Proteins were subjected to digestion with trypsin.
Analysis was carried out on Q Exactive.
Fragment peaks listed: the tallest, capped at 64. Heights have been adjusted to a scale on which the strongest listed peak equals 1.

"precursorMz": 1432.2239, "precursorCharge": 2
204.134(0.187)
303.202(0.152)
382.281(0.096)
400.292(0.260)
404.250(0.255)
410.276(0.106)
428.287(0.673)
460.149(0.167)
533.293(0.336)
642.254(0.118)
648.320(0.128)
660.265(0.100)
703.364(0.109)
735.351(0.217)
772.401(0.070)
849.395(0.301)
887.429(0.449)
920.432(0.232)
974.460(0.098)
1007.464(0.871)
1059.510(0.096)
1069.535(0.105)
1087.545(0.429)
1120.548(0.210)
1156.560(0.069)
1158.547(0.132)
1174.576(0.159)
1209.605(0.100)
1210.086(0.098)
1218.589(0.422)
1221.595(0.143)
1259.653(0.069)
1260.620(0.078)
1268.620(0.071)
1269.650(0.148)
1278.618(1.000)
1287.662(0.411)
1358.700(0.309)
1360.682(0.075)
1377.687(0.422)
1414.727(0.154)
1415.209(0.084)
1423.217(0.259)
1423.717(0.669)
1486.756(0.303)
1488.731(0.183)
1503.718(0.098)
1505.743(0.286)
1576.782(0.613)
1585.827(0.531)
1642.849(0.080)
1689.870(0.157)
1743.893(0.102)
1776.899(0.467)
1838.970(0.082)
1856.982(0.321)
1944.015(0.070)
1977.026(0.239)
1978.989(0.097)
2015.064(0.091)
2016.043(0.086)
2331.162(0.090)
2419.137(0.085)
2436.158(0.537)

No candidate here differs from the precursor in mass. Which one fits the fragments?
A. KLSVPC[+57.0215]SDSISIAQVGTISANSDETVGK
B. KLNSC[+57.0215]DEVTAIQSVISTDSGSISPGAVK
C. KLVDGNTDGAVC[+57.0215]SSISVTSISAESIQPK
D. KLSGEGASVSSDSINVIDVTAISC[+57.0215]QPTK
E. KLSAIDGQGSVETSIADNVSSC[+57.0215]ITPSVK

(A)
Count of matched b and y ions: 36 for A, 0 for B, 2 for C, 1 for D and 2 for E.

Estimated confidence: 0.99
Assigned peaks:
204.134,y2
303.202,y3
404.250,y4
533.293,y5
648.320,y6
735.351,y7
849.395,y8
920.432,y9
1007.464,y10
1120.548,y11
1221.595,y12
1278.618,y13
1377.687,y14
1505.743,y15
1576.782,y16
1689.870,y17
1776.899,y18
1977.026,y20
2436.158,y24
1218.589,y24++
428.287,b4
772.401,b7
887.429,b8
974.460,b9
1087.545,b10
1174.576,b11
1287.662,b12
1358.700,b13
1486.756,b14
1585.827,b15
1642.849,b16
1743.893,b17
1856.982,b18
1944.015,b19
2015.064,b20
2331.162,b23
2419.137,y24-NH3
410.276,b4-H2O
1069.535,b10-H2O
1156.560,b11-H2O
1269.650,b12-H2O
1838.970,b18-H2O
400.292,a4
1259.653,a12
1423.217,precursor-H2O++
1423.717,precursor-NH3++
460.149,internal PC[+57.0215]SD
660.265,internal PC[+57.0215]SDSI
2016.043,b20 13C